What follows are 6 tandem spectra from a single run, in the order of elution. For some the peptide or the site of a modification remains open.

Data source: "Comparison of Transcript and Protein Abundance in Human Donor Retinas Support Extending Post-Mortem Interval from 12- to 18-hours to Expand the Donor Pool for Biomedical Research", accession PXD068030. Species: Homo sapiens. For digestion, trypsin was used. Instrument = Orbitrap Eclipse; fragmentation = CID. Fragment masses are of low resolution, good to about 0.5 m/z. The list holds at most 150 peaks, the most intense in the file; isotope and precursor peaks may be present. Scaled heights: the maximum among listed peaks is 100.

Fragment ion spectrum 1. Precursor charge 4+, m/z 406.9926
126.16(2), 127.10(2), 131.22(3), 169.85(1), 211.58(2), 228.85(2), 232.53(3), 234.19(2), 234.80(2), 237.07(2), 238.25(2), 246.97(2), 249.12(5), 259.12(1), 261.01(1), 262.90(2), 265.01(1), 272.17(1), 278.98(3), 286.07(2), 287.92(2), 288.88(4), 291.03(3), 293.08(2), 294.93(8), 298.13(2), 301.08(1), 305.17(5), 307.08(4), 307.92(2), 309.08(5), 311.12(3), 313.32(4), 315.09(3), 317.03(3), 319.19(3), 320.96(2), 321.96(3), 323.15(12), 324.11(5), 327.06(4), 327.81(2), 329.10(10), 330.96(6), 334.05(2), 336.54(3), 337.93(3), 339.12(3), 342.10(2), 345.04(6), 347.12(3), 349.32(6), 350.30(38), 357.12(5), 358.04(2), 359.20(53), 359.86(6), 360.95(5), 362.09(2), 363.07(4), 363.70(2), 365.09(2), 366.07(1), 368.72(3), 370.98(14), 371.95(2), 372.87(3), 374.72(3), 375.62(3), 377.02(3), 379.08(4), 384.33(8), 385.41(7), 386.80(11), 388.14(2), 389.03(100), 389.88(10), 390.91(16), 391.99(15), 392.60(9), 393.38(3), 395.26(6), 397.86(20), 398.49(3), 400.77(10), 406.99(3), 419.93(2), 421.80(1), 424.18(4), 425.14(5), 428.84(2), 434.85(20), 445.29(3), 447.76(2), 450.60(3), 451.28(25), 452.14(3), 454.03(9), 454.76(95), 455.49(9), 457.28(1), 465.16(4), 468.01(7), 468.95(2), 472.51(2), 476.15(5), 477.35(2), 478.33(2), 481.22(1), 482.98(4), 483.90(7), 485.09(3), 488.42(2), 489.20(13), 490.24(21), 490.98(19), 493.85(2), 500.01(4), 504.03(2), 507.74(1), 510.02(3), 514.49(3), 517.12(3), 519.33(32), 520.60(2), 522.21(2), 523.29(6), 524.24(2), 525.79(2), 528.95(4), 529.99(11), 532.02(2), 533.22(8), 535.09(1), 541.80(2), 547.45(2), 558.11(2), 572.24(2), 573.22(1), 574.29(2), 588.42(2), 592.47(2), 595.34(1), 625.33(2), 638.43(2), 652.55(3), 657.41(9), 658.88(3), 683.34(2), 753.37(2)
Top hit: unidentified

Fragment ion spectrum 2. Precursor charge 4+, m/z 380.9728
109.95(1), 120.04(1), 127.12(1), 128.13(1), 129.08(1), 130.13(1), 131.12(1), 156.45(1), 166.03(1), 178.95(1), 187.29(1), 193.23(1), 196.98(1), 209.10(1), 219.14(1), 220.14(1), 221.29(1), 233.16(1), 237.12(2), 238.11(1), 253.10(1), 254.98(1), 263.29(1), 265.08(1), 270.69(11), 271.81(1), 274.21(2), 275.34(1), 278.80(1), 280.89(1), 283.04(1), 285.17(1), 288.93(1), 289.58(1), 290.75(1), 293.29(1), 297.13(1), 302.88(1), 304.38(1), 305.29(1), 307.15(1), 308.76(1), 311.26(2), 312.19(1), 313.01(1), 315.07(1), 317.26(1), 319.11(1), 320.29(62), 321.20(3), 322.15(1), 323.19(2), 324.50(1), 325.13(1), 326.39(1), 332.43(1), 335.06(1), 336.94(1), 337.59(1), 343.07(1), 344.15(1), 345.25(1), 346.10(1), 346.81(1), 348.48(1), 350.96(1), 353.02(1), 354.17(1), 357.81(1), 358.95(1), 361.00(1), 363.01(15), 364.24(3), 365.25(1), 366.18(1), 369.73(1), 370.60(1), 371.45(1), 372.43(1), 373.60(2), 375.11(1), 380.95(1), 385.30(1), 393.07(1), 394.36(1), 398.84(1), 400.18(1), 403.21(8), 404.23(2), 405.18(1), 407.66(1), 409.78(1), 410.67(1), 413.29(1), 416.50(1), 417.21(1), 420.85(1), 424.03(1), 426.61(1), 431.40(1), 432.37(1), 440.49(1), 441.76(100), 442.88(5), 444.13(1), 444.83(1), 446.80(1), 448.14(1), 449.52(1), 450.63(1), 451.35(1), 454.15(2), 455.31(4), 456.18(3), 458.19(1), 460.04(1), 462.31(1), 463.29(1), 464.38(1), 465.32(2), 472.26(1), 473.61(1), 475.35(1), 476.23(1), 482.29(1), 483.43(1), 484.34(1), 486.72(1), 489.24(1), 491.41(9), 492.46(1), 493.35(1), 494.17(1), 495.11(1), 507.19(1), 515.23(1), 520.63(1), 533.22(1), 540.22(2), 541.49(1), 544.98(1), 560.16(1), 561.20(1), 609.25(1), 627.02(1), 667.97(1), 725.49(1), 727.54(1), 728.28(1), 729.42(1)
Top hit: none found

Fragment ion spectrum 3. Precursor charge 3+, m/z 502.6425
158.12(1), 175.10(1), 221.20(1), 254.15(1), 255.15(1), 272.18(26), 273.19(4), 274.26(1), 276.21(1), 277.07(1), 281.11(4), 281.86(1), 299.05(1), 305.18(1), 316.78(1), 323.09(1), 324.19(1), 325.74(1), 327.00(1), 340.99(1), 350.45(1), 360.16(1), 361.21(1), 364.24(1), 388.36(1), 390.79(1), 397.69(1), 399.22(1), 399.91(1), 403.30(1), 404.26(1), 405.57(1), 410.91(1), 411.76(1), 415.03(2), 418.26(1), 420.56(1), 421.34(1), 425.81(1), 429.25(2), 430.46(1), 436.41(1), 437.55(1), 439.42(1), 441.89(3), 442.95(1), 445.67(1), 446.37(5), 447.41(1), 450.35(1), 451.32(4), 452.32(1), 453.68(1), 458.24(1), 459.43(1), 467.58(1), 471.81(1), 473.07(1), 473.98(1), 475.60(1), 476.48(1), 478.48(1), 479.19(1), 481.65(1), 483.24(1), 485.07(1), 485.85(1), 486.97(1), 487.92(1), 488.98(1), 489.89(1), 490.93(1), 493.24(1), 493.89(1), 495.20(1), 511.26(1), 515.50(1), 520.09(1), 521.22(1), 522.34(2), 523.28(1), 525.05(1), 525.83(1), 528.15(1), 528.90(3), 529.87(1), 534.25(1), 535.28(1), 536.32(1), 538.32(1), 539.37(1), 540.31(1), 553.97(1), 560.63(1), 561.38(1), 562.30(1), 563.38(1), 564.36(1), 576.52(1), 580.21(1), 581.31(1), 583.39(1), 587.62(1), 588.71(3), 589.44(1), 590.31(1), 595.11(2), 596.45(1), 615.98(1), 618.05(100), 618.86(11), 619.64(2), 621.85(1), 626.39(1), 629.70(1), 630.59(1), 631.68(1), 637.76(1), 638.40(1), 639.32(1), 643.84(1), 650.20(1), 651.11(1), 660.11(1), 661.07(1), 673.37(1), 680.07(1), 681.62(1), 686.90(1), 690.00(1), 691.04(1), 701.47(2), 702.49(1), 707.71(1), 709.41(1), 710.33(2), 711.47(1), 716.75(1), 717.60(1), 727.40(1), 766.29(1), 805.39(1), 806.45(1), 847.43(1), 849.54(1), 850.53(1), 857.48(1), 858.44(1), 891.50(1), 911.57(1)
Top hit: (tmtpro)-LGLIPIHADPR
Confidence: 65%
Other contenders: anything else (35%)
Fragment ions:
| m/z | ion |
|---|---|
| 272.18 | y2 +PR |
| 618.05 | b9^2 |

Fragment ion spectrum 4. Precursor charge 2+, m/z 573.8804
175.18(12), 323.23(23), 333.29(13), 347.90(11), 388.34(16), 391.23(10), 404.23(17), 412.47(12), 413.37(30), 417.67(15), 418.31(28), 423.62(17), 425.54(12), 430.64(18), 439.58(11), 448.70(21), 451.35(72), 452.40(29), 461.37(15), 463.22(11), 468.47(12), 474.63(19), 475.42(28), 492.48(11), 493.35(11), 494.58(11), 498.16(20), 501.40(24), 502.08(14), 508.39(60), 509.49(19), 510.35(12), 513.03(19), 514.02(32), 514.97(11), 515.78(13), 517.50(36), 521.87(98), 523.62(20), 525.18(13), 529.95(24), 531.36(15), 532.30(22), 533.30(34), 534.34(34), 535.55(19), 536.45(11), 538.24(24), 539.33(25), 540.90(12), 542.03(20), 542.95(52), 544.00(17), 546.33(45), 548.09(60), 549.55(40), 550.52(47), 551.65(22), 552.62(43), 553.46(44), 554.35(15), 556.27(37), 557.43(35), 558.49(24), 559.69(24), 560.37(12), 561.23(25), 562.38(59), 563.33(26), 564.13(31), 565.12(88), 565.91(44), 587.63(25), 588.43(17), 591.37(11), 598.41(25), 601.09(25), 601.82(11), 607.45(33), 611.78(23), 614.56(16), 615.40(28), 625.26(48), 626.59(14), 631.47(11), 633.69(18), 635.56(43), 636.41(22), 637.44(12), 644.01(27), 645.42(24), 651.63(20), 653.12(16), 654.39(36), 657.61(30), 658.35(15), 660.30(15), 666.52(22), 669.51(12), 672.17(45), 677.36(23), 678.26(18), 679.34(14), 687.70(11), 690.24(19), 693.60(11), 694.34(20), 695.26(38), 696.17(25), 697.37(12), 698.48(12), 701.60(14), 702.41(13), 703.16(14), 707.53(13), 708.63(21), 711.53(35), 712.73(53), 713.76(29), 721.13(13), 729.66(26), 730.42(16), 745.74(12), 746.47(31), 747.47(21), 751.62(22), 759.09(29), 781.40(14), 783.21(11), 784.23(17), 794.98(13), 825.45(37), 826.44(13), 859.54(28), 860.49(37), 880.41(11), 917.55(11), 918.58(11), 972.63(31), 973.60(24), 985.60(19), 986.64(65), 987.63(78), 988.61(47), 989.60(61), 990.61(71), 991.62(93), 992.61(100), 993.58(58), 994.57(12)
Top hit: (tmtpro)-LGSALLIR
Confidence: 30%
Other contenders: (tmtpro)-LNITLLR (25%); (tmtpro)-INTLILR (10%); anything else (35%)
Different peptides fit this precursor.
Fragment ions (best match):
| m/z | ion |
|---|---|
| 175.18 | y1 +R |
| 418.31 | b1 +(tmtpro)-L |
| 475.42 | b2 +G |
| 562.38 | b3 +S |
| 746.47 | b5 +AL |
| 859.54 | b6 +L |
| 972.63 | b7 +I |
| 615.40 | b4-H2O |
| 534.34 | a3 |
| 565.12 | parent-H2O^2 |
| 563.33 | b3 isotope |
| 973.60 | b7 isotope |

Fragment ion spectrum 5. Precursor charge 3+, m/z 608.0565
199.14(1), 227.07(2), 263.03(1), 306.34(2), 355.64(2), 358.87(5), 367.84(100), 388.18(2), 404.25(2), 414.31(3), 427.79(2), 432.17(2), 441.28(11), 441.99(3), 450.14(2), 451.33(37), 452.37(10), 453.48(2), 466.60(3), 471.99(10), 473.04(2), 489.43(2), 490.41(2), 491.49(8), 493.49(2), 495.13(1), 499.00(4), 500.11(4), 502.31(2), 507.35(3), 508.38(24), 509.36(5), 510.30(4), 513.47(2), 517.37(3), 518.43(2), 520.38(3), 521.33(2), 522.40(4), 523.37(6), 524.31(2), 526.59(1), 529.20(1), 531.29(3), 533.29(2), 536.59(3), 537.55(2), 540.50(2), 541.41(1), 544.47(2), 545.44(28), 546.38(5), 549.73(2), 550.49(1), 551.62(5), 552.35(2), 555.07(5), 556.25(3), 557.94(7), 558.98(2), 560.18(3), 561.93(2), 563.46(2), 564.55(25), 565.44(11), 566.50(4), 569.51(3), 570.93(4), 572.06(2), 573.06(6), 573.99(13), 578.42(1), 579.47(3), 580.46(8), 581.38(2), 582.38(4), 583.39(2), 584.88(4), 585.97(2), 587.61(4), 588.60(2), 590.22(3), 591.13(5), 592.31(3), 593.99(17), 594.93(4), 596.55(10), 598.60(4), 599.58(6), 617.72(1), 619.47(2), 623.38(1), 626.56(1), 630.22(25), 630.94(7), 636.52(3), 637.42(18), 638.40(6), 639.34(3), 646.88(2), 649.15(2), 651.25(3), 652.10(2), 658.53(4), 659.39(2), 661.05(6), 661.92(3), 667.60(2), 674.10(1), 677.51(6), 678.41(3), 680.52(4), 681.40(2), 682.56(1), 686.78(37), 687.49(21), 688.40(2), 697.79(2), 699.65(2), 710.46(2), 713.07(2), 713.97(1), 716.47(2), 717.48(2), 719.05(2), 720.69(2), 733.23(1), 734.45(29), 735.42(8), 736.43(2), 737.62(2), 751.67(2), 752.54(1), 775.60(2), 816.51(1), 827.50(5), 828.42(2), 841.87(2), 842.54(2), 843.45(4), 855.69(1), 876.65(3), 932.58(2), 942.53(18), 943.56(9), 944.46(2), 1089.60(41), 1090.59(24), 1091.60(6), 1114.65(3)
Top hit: unassigned

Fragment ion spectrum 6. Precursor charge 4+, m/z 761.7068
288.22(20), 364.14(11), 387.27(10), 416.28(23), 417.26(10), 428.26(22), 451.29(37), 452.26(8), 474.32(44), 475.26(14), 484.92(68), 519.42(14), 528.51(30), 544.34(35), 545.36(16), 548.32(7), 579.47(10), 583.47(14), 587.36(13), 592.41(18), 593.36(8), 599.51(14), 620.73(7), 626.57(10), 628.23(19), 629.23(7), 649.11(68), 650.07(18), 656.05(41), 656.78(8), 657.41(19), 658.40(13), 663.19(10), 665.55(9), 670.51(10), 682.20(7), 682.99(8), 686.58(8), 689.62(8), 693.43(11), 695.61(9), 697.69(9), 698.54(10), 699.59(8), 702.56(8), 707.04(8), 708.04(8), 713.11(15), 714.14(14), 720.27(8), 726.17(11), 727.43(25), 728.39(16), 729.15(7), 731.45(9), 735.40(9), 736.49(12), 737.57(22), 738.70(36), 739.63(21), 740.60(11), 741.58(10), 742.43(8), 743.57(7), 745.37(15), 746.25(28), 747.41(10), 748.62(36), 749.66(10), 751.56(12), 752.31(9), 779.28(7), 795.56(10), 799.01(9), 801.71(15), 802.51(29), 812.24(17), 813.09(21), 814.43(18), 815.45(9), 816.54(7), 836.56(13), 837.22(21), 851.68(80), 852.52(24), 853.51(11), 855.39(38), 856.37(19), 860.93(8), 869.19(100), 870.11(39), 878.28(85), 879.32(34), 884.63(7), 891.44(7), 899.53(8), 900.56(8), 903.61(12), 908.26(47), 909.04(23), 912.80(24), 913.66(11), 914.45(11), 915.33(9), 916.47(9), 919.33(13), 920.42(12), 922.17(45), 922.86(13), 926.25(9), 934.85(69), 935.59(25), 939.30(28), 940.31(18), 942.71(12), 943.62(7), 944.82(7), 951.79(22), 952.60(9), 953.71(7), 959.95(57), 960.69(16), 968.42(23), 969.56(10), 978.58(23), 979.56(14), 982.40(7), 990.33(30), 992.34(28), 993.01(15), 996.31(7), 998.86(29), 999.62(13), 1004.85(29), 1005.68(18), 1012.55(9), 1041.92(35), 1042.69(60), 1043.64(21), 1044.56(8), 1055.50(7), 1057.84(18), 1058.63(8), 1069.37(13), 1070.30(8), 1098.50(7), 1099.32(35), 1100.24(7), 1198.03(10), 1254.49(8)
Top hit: none found